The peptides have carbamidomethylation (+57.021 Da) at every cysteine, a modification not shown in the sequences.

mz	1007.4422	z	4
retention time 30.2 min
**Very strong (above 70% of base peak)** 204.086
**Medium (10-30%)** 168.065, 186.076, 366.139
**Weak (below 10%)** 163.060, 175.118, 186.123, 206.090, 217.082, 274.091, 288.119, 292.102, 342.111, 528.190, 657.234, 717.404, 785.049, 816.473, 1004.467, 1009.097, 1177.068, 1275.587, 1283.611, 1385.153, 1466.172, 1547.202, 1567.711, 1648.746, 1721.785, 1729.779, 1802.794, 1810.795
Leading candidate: no reliable match
Measured neutral mass: 4025.740 Da

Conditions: Protease for the digest: trypsin. Fragmentation: HCD.